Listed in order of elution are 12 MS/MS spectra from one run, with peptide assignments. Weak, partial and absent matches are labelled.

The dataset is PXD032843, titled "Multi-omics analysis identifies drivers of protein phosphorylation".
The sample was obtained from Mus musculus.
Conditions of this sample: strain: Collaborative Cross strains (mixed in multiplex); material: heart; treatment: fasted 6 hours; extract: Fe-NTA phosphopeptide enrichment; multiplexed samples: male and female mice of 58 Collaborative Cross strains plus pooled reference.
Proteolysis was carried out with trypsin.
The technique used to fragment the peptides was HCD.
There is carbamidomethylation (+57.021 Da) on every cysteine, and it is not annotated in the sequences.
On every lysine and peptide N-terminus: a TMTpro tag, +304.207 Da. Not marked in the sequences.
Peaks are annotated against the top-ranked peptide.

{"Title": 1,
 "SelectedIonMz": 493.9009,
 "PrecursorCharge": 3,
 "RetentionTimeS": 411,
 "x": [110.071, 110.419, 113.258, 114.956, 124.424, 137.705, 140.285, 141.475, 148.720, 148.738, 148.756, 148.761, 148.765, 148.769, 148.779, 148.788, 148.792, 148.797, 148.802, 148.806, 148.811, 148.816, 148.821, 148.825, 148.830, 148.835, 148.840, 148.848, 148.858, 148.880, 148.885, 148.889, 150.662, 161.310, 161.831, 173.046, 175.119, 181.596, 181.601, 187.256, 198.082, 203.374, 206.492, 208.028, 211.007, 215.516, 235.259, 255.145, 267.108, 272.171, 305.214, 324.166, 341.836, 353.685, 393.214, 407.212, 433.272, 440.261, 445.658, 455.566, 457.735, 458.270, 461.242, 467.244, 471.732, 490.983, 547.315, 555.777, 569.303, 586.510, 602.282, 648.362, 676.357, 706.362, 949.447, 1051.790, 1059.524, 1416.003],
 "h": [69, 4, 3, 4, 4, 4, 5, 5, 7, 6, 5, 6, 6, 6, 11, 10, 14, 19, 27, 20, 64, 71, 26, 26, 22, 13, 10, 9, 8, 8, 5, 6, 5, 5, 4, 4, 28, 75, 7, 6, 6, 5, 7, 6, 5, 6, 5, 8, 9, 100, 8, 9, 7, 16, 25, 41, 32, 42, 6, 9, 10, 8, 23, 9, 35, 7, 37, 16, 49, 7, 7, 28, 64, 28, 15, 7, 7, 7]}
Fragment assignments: 175.12 y1 +R, 272.17 y2 +P, 433.27 b1 +Q, 547.32 b2 +N, 676.36 b3 +E, 407.21 b4^2 +H, 471.73 b5^2 +E, 255.15 y2-17, 440.26 y4-98, 569.30 y5-98, 706.36 y6-98, 353.69 y6-98^2, 949.45 y8-98, 555.78 b7-98^2, 648.36 a3, 461.24 precursor-98^3, 267.11 internal EH, 110.07 Imm-H, 305.21 cleaved tag
ID: QNEHEVS[Phospho]PR (very strong)
Explained intensity: 48%
Protein: Palmdelphin (Palmd, Q9JHU2)
Neutral mass: 1478.681 Da

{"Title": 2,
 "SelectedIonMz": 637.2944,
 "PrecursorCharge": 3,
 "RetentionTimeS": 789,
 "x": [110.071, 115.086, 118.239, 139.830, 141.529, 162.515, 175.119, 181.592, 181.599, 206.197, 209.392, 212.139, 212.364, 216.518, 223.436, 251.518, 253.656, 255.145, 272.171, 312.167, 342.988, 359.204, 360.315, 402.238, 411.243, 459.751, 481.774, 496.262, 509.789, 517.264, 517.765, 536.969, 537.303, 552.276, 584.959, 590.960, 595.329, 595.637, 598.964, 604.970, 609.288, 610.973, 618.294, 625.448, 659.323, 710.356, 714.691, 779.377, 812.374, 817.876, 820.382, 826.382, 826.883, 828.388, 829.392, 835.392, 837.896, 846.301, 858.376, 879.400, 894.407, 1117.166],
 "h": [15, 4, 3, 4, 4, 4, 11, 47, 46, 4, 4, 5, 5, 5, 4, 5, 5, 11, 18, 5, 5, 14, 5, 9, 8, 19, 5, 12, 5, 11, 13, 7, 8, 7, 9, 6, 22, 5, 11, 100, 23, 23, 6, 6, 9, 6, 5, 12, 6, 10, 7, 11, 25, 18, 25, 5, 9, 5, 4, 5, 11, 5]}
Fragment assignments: 175.12 y1 +R, 272.17 y2 +P, 359.20 y3 +S, 496.26 y4 +H, 595.33 y5 +V, 710.36 y6 +D, 402.24 b4^2, 459.75 b5^2 +D, 517.26 b6^2 +D, 255.15 y2-17, 779.38 y7-98, 894.41 y8-98, 609.29 b8-98^2, 110.07 Imm-H, 517.77 b6^2 iso1
ID: LNRDDDS[Phospho]DVHSPR (very strong)
Explained intensity: 29%
Protein: Sorbin and SH3 domain-containing protein 1 (Sorbs1, Q62417)
Neutral mass: 1908.861 Da

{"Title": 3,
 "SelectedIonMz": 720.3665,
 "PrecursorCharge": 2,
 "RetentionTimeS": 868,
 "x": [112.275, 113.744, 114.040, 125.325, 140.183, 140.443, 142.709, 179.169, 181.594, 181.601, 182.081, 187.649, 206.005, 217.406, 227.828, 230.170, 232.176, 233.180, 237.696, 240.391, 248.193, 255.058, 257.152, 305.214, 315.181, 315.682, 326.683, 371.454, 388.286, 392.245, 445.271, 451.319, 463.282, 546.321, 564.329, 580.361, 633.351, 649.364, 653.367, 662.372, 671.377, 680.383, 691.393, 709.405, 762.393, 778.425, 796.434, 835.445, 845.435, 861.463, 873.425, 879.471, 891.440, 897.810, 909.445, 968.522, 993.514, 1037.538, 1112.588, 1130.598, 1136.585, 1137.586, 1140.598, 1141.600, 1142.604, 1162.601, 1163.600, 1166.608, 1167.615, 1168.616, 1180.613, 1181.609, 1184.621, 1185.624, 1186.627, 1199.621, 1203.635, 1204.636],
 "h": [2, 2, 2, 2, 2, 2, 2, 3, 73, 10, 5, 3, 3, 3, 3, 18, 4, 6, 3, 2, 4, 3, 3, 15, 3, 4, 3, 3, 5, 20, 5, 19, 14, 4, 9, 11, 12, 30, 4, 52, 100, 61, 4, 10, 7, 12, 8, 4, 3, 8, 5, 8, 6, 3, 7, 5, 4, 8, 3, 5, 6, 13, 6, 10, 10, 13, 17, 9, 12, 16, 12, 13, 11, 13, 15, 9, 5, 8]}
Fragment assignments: 451.32 y1 +K, 580.36 y2 +E, 709.41 y3 +E, 392.25 b1 +S, 463.28 b2 +A, 564.33 b3 +T, 691.39 y3-18, 778.43 y4-98, 879.47 y5-98, 445.27 b2-18, 546.32 b3-18, 633.35 b4-98, 762.39 b5-98, 891.44 b6-98, 671.38 precursor-98^2, 305.21 cleaved tag
ID: SATS[Phospho]EEK (strong)
Explained intensity: 30%
Neutral mass: 1438.718 Da

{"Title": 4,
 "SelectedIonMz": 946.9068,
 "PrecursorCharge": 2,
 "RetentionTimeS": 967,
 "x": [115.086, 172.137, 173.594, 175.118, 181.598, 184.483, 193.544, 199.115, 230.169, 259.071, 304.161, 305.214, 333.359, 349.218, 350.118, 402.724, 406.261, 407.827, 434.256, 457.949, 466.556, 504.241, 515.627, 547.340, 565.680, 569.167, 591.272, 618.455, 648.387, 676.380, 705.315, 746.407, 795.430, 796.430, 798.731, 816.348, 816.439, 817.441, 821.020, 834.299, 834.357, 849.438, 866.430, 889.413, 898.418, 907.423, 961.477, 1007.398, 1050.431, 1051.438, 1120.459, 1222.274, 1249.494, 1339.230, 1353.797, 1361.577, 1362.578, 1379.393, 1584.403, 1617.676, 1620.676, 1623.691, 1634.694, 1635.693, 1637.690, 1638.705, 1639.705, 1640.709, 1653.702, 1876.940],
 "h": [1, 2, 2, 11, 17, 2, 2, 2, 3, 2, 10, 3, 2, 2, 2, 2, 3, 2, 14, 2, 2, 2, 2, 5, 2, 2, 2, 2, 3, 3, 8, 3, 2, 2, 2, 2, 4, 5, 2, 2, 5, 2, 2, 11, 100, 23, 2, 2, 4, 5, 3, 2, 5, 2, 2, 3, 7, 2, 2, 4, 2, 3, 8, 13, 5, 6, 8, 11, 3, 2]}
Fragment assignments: 175.12 y1 +R, 304.16 y2 +E, 504.24 y4 +AE, 591.27 y5 +S, 705.32 y7 +GG, 834.36 y8 +E, 1050.43 y10 +SE, 434.26 b1 +E, 547.34 b2 +L, 676.38 b3 +E, 816.35 y8-18, 1361.58 y13-98, 961.48 b6-98, 406.26 a1, 648.39 a3, 305.21 cleaved tag, 1051.44 y10 iso1
ID: ELES[Phospho]SEEGGSAEER (very strong)
Explained intensity: 22%
Neutral mass: 1891.799 Da

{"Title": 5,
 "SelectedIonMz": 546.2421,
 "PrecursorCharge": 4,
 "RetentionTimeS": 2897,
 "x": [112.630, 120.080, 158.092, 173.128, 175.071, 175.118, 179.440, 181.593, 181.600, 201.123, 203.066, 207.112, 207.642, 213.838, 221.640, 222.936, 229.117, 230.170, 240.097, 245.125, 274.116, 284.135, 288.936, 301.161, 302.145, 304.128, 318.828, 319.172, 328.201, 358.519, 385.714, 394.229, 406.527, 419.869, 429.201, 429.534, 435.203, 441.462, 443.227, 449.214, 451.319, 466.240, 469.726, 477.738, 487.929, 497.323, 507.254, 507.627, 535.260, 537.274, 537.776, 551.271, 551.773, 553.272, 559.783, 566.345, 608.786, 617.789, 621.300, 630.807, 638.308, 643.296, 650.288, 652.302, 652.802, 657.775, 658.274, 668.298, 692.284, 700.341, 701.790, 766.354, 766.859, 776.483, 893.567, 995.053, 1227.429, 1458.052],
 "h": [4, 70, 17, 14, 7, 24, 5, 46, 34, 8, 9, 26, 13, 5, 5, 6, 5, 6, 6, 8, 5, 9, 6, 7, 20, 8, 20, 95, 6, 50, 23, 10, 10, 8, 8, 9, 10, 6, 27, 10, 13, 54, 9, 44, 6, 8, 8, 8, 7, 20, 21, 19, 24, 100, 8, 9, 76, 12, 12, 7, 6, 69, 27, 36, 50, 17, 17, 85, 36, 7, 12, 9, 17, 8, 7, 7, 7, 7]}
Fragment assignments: 175.12 y1 +R, 319.17 y3 +GS, 466.24 y4 +F, 553.27 y5 +S, 668.30 y6 +D, 221.64 b1^2 +H, 328.20 b3^2 +GR, 385.71 b4^2 +D, 443.23 b5^2 +D, 657.78 b8^2 +S[Phospho]FD, 158.09 y1-17, 245.13 y2-17, 301.16 y3-18, 302.15 y3-17, 449.21 y4-17, 535.26 y5-18, 650.29 y6-18, 477.74 b6-98^2, 551.27 b7-98^2, 608.79 b8-98^2, 652.30 b9-98^2, 692.28 b9-18^2, 766.35 b11-98^2, 173.13 internal SL-28, 175.07 internal DS-28, 201.12 internal SL, 203.07 internal DS, 229.12 internal LD, 120.08 Imm-F, 551.77 b7-98^2 iso1, 652.80 b9-98^2 iso1, 658.27 b8^2 iso1
ID: HGRDDS[Phospho]FDSLDSFGSR (very strong)
Explained intensity: 62%
Protein: LIM and calponin homology domains-containing protein 1 (Limch1, Q3UH68)
Neutral mass: 2180.939 Da

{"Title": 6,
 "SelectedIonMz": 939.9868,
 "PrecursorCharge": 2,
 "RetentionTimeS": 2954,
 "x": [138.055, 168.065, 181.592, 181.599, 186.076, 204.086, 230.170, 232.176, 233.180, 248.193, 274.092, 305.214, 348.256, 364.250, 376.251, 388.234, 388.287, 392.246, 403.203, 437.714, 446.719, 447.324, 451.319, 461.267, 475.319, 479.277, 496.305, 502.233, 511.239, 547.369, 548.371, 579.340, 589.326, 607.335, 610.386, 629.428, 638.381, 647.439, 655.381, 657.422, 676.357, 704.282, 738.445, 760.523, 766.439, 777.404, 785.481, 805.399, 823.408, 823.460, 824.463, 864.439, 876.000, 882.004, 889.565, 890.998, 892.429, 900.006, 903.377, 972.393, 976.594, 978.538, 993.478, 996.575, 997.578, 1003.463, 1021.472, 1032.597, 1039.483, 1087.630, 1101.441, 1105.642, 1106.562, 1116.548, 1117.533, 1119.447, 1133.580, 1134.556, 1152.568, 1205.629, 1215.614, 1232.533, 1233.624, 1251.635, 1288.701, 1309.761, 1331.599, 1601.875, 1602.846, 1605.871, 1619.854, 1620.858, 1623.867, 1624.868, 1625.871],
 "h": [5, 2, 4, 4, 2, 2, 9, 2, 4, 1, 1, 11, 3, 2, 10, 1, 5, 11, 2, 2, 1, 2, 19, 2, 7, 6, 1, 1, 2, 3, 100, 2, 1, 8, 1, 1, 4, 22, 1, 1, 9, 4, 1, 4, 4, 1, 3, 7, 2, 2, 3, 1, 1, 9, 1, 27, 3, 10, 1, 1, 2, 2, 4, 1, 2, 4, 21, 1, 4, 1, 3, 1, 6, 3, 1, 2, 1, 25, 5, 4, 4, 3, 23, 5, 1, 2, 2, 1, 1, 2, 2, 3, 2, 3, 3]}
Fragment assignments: 451.32 y1 +K, 548.37 y2 +P, 647.44 y3 +V, 760.52 y4 +I, 889.57 y5 +E, 976.59 y6 +S, 1105.64 y7 +E, 392.25 b1 +S, 479.28 b2 +S, 607.34 b3 +Q, 903.38 b5 +S[Phospho]E, 1119.45 b7 +SE, 1232.53 b8 +I, 1331.60 b9 +V, 629.43 y3-18, 1087.63 y7-18, 461.27 b2-18, 589.33 b3-18, 676.36 b4-98, 805.40 b5-98, 892.43 b6-98, 972.39 b6-18, 1021.47 b7-98, 1101.44 b7-18, 1134.56 b8-98, 1233.62 b9-98, 364.25 a1, 579.34 a3, 891.00 precursor-98^2, 305.21 cleaved tag
ID: SSQS[Phospho]ESEIVPK (very strong)
Explained intensity: 63%
Protein: HBS1-like protein (Hbs1l, Q69ZS7)
Neutral mass: 1877.959 Da

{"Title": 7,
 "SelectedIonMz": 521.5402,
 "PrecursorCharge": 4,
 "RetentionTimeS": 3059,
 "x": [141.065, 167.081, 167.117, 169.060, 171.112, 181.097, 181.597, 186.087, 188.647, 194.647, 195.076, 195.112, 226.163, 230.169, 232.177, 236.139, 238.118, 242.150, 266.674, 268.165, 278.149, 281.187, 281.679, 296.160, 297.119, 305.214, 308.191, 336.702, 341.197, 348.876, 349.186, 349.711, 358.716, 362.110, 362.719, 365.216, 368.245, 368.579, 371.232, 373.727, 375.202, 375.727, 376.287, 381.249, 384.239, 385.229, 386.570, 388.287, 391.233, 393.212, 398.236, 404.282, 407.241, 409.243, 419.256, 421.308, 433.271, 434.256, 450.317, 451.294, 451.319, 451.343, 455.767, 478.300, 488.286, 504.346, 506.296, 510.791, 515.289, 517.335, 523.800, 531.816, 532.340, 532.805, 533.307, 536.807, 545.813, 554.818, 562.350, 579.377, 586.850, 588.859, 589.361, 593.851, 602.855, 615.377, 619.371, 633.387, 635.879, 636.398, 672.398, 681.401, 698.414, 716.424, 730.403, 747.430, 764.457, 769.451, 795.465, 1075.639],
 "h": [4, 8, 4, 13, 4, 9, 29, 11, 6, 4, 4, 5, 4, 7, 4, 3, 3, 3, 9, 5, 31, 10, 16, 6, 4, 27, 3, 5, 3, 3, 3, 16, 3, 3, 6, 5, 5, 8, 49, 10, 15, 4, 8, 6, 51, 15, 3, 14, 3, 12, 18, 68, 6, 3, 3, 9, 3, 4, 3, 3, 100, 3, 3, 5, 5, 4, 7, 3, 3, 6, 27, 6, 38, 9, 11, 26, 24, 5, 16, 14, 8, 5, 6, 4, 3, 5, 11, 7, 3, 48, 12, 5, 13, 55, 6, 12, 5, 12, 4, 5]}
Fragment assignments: 451.32 y1 +K, 226.16 y1^2, 579.38 y2 +Q, 636.40 y3 +G, 764.46 y4 +Q, 1075.64 y7 +PTI, 586.85 y8^2 +P, 404.28 b1 +V, 532.34 b2 +Q, 633.39 b3 +T, 562.35 y2-17, 281.68 y2-17^2, 619.37 y3-17, 747.43 y4-17, 615.38 b3-18, 716.42 b4-98, 376.29 a1, 504.35 a2, 278.15 internal PPT-18, 296.16 internal PPT, 393.21 internal PPPT, 409.24 internal PPTI, 506.30 internal PPPTI, 305.21 cleaved tag
ID: VQTT[Phospho]PPPTIQGQK (strong); or VQT[Phospho]TPPPTIQGQK (very weak)
Explained intensity: 44%
Protein: AP2-associated protein kinase 1 (Aak1, Q3UHJ0)
Neutral mass: 2082.132 Da

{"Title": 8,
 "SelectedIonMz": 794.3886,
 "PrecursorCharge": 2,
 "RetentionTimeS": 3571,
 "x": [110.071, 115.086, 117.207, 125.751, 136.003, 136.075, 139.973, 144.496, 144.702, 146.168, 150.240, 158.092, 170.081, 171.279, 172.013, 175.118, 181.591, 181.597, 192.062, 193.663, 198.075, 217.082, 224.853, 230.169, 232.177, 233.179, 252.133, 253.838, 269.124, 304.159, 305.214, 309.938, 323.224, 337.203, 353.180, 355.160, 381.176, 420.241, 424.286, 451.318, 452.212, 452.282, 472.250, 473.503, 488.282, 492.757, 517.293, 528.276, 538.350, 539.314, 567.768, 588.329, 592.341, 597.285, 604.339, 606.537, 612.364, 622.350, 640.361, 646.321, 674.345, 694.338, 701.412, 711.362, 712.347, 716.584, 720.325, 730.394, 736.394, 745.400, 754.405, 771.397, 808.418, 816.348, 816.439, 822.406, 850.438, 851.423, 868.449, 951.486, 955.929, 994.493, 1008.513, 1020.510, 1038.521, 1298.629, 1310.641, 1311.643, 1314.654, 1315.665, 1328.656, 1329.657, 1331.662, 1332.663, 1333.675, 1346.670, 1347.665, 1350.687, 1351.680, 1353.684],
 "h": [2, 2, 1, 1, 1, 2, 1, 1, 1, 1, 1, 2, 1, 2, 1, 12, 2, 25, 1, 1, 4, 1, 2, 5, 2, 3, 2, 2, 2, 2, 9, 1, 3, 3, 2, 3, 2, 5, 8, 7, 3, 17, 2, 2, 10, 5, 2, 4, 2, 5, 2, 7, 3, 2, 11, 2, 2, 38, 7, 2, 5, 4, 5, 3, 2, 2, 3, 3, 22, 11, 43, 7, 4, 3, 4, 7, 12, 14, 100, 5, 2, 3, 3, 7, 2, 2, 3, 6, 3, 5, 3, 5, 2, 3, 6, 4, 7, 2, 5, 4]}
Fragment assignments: 175.12 y1 +R, 304.16 y2 +E, 488.28 y4 +AL, 674.35 y6 +GE, 771.40 y7 +P, 868.45 y8 +P, 452.28 b1 +F, 539.31 b2 +S, 720.33 b3 +T[Phospho], 158.09 y1-17, 850.44 y8-18, 851.42 y8-17, 951.49 y9-98, 1038.52 y10-98, 622.35 b3-98, 424.29 a1, 745.40 precursor-98^2, 252.13 internal PPG, 355.16 internal PGEA, 381.18 internal PPGE, 452.21 internal PPGEA, 597.29 internal PGEALE, 305.21 cleaved tag
ID: FST[Phospho]PPGEALER (very strong)
Explained intensity: 46%
Protein: Isoform 3 of Titin (Ttn, A2ASS6-3)
Neutral mass: 1586.763 Da

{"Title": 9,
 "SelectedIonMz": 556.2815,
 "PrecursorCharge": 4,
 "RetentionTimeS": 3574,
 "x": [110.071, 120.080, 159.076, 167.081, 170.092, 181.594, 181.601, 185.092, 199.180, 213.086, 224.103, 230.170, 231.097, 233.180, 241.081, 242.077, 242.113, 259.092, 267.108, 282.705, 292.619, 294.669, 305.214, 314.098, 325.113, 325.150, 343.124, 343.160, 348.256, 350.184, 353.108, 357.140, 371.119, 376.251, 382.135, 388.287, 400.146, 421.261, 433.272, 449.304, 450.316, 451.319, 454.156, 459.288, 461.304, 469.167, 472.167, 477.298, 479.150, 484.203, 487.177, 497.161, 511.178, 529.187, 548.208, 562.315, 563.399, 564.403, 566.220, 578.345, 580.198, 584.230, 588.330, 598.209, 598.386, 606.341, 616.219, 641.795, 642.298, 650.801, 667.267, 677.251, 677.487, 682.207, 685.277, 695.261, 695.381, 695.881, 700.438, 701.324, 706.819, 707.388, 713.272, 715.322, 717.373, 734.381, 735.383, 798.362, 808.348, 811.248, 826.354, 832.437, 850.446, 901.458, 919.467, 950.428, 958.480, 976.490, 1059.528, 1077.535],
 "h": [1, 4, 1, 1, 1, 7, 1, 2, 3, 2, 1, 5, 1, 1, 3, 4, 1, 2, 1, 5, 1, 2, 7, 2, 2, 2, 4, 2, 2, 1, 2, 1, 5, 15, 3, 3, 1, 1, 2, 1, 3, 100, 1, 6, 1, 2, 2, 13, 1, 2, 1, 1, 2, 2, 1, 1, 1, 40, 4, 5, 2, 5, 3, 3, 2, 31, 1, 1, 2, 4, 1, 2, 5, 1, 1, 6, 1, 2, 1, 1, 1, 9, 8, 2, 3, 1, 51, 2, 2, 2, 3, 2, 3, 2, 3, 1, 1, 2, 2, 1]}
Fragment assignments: 451.32 y1 +K, 564.40 y2 +I, 282.71 y2^2, 677.49 y3 +L, 376.25 b1 +A, 477.30 b2 +T, 606.34 b3 +E, 735.38 b4 +E, 832.44 b5 +P, 919.47 b6 +S, 976.49 b7 +G, 1077.54 b8 +T, 695.38 y11-98^2, 459.29 b2-18, 588.33 b3-18, 717.37 b4-18, 901.46 b6-18, 958.48 b7-18, 1059.53 b8-18, 348.26 a1, 449.30 a2, 578.35 a3, 707.39 a4, 159.08 internal GT, 167.08 internal PS-18, 185.09 internal PS, 213.09 internal TE-18, 224.10 internal PSG-18, 231.10 internal TE, 241.08 internal EE-18, 242.11 internal PSG, 259.09 internal EE, 343.16 internal PSGT, 305.21 cleaved tag
ID: ATEEPSGTGS[Phospho]DELIK (strong); or ATEEPSGT[Phospho]GSDELIK (very weak)
Explained intensity: 68%
Protein: Caveolae-associated protein 1 (Cavin1, O54724)
Neutral mass: 2221.097 Da

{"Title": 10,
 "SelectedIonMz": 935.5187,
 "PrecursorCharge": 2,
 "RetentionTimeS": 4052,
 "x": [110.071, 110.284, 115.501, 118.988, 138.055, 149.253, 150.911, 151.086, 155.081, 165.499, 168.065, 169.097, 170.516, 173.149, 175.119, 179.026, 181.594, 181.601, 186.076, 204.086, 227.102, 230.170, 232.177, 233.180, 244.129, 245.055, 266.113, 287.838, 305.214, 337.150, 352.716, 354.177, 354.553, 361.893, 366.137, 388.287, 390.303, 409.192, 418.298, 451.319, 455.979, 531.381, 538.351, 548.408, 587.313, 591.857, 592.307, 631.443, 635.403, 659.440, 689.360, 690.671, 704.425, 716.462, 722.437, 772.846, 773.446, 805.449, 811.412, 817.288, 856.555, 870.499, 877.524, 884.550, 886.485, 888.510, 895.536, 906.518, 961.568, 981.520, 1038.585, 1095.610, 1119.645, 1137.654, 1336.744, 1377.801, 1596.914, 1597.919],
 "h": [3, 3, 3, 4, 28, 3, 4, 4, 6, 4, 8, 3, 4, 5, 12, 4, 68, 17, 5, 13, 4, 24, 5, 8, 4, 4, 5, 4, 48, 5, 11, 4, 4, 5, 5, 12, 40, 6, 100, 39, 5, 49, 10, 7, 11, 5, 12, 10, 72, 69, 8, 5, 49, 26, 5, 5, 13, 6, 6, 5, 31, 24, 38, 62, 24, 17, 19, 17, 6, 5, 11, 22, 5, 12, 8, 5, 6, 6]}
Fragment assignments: 451.32 y1 +K, 538.35 y2 +S, 635.40 y3 +P, 418.30 b1 +L, 531.38 b2 +L, 659.44 b3 +Q, 716.46 b4 +G, 884.55 b6 +PA, 704.43 y4-98, 888.51 y6-98, 1137.65 b9-98, 390.30 a1, 631.44 a3, 856.56 a6, 155.08 internal GP, 169.10 internal PA, 354.18 internal QGPA, 305.21 cleaved tag
ID: LLQGPAPSS[Phospho]PSK (moderate); or LLQGPAPS[Phospho]SPSK (very weak)
Protein: PGC-1 and ERR-induced regulator in muscle protein 1 (Perm1, Q149B8)
Neutral mass: 1869.023 Da

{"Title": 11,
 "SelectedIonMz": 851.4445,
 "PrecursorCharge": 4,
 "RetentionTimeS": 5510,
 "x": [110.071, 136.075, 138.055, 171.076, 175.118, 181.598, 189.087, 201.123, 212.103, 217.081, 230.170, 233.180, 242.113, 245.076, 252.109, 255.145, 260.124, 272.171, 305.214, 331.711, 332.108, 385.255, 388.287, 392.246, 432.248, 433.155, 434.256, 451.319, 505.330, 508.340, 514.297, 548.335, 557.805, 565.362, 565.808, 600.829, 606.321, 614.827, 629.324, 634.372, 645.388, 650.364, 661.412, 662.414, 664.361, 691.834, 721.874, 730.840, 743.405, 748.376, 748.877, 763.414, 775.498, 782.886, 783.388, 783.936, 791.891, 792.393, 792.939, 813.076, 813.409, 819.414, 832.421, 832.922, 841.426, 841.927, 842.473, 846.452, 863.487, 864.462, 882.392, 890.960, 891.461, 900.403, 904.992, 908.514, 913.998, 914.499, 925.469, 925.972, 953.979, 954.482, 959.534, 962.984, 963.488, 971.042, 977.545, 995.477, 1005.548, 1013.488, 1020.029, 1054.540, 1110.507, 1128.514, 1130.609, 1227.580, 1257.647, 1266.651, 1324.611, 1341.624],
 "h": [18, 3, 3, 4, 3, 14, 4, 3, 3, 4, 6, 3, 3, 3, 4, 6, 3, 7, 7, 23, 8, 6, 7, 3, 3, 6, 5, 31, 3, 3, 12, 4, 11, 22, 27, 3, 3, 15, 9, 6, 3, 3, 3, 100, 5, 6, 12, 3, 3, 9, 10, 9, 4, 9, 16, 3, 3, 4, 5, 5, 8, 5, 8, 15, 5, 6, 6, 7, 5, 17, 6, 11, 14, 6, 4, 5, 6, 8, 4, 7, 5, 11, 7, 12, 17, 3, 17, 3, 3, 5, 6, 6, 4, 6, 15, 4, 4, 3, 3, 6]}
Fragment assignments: 451.32 y1 +K, 565.36 y2 +N, 662.41 y3 +P, 331.71 y3^2, 775.50 y4 +I, 434.26 b1 +E, 863.49 b5, 432.25 b5^2, 691.83 b10^2, 748.38 b11^2 +L, 791.89 b12^2 +S, 841.43 b13^2 +V, 890.96 b14^2 +V, 962.98 b16^2 +SG, 548.34 y2-17, 645.39 y3-17, 1130.61 b8-98, 565.81 b8-98^2, 782.89 b12-18^2, 832.42 b13-18^2, 925.47 b15-18^2, 914.00 b16-98^2, 953.98 b16-18^2, 1054.54 b18-17^2, 505.33 a2, 171.08 internal TS-18, 189.09 internal TS, 201.12 internal LS, 212.10 internal PN, 217.08 internal SE, 242.11 internal SAT-18, 245.08 internal ED, 260.12 internal SAT, 332.11 internal SED, 433.16 internal TSED, 305.21 cleaved tag, 748.88 b11^2 iso1, 783.39 b12-18^2 iso1, 792.39 b12^2 iso1, 832.92 b13-18^2 iso1, 841.93 b13^2 iso1, 891.46 b14^2 iso1, 914.50 b16-98^2 iso1, 925.97 b15-18^2 iso1, 963.49 b16^2 iso1
ID: EVSSRPST[Phospho]PGLSVVSGISATSEDIPNK (weak); or EVSSRPS[Phospho]TPGLSVVSGISATSEDIPNK (weak)
Protein: GTPase-activating protein and VPS9 domain-containing protein 1 (Gapvd1, Q6PAR5)
Neutral mass: 3401.749 Da

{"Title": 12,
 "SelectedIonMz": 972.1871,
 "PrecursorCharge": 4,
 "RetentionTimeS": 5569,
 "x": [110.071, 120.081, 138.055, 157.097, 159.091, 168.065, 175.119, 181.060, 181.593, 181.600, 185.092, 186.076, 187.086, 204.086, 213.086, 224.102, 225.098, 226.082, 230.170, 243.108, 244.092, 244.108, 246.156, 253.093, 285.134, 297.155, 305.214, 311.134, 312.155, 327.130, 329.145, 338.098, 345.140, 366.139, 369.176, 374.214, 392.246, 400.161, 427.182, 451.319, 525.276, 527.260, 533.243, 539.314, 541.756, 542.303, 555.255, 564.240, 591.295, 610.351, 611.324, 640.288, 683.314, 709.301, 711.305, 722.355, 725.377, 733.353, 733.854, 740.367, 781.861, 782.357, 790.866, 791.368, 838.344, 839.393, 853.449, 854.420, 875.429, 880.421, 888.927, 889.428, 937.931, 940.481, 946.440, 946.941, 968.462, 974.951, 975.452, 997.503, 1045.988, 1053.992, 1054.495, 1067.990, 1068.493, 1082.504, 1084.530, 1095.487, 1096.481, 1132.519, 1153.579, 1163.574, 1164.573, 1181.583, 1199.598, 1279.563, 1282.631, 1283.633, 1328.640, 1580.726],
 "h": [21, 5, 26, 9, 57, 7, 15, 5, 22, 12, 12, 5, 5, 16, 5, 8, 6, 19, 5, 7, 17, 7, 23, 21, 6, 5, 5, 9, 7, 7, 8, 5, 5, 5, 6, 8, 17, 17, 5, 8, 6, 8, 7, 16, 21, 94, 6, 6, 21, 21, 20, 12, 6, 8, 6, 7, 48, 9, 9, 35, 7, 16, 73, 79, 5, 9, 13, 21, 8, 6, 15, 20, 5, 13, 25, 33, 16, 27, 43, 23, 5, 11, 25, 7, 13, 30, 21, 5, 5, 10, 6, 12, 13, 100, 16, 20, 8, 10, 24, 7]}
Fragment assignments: 175.12 y1 +R, 246.16 y2 +A, 374.21 y3 +Q, 542.30 y5 +PA, 709.30 y6 +S[Phospho], 838.34 y7 +E, 1095.49 y10 +GSL, 1279.56 y12 +PS, 640.29 y12^2, 392.25 b1 +S, 539.31 b2 +F, 610.35 b3 +A, 725.38 b4 +D, 854.42 b5 +E, 968.46 b6 +N, 1082.50 b7 +N, 1181.58 b8 +V, 1328.64 b9 +F, 733.35 b10^2 +H, 1580.73 b11 +D, 790.87 b11^2, 839.39 b12^2 +P, 888.93 b13^2 +V, 946.44 b14^2 +D, 974.95 b15^2 +G, 1067.99 b16^2 +W, 525.28 y5-17, 611.32 y6-98, 740.37 y7-98, 853.45 y8-98, 940.48 y9-98, 997.50 y10-98, 1084.53 y11-98, 591.30 y12-98^2, 1282.63 y13-98, 781.86 b11-18^2, 782.36 b11-17^2, 880.42 b13-17^2, 937.93 b14-17^2, 1153.58 a8, 157.10 internal PS-28, 185.09 internal PS, 213.09 internal DP, 225.10 internal HD-28, 226.08 internal EN-18, 243.11 internal QN, 244.09 internal EN, 244.11 internal GW, 253.09 internal HD, 285.13 internal FH, 297.16 internal PAQ, 312.16 internal DPV, 327.13 internal NET-18, 329.15 internal PSGS, 345.14 internal NET, 369.18 internal PVDG, 400.16 internal FHD, 427.18 internal DPVD, 555.26 internal PVDGW, 683.31 internal PVDGWQ, 110.07 Imm-H, 120.08 Imm-F, 159.09 Imm-W, 305.21 cleaved tag, 733.85 b10^2 iso1, 791.37 b11^2 iso1, 889.43 b13^2 iso1, 946.94 b14^2 iso1, 975.45 b15^2 iso1, 1068.49 b16^2 iso1, 1096.48 y10 iso1, 1283.63 y13-98 iso1
ID: SFADENNVFHDPVDGWQNETPSGSLES[Phospho]PAQAR (very strong)
Explained intensity: 82%
Neutral mass: 3884.719 Da